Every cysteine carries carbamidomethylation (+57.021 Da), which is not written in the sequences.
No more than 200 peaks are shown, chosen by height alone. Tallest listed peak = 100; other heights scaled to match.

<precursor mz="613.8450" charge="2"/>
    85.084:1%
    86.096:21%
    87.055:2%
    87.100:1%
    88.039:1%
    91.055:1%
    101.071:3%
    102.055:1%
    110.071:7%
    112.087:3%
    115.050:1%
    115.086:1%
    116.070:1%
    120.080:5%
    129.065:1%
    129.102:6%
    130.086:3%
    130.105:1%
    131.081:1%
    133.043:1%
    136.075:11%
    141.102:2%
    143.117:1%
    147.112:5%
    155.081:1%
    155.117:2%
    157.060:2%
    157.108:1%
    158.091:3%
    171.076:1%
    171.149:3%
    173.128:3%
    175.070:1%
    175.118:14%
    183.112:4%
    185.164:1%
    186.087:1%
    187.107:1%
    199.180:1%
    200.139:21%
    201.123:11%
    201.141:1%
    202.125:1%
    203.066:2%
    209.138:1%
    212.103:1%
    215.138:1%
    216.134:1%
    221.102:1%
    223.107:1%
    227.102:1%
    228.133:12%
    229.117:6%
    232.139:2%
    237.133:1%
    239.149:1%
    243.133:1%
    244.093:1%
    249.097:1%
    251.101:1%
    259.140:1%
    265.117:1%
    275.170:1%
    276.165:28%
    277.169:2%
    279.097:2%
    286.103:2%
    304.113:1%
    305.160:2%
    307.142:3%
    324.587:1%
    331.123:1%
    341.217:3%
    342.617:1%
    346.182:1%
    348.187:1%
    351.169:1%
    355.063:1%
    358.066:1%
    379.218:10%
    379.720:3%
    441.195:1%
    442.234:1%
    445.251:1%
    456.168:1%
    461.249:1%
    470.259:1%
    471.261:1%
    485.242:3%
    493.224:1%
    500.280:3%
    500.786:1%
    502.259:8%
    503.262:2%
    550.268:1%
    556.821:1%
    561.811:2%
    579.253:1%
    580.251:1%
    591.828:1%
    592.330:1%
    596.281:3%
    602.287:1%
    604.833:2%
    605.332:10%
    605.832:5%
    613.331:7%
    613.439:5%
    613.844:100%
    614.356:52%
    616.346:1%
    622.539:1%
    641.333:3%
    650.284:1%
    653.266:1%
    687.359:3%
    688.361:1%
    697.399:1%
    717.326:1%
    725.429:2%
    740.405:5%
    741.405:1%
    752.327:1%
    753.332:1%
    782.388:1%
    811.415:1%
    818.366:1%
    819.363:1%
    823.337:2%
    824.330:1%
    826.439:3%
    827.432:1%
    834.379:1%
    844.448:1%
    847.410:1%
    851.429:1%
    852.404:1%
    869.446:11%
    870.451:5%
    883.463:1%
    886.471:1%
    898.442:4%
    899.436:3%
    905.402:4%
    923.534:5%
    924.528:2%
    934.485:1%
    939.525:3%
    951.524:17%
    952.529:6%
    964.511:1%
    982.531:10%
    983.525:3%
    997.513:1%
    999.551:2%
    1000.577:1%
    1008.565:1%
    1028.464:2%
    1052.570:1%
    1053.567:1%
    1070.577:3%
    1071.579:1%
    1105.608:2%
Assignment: NLIEVRPETR (99%)
Mods: none | Elemental formula: C52H91N17O17 | Calculated monoisotopic mass: 1225.6779 Da | Mass error: -2.0 ppm | Matched intensity: 60% | Species: Mytilus edulis | Measured neutral mass: 1225.675 Da | Residues the ladder does not order: V5-R6, P7-E8
Labelled peaks: 86.10 is immonium L/I, 87.06 is a1, 87.10 is immonium L/I isotope, 102.06 is immonium E, 112.09 is immonium R-17, 157.11 is y1-18, 158.09 is y1-17, 175.12 is y1, 200.14 is a2, 201.12 is EV-28 internal, 201.14 is a2 isotope, 202.13 is EV-28 internal isotope, 215.14 is IE-28 internal, 227.10 is PE internal, 228.13 is b2, 229.12 is EV internal, 243.13 is IE internal, 259.14 is y2-17, 276.17 is y2, 277.17 is y2 isotope, 341.22 is b3, 379.22 is y6^2, 379.72 is y6^2 isotope, 470.26 is b4, 471.26 is b4 isotope, 500.28 is y8^2, 500.79 is y8^2 isotope, 502.26 is y4, 503.26 is y4 isotope, 556.82 is y9^2, 604.83 is p-18^2, 605.33 is p-17^2, 605.83 is p-17^2 isotope, 613.84 is p^2, 641.33 is y5-17, 725.43 is b6, 740.41 is y6-17, 741.41 is y6-17 isotope, 869.45 is y7-17, 870.45 is y7-17 isotope, 886.47 is y7, 923.53 is a8, 951.52 is b8, 952.53 is b8 isotope, 982.53 is y8-17, 999.55 is y8, 1052.57 is b9, 1053.57 is b9 isotope

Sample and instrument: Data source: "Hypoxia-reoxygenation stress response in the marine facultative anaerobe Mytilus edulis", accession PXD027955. Sample from Mytilus edulis. Experimental condition: material: digestive gland mitochondria; extract: phosphoprotein enrichment; treatment: hypoxia-reoxygenation (10 min anoxia, 15 min reoxygenation). Proteins were proteolysed with trypsin. Tandem mass spectra were obtained on Q Exactive.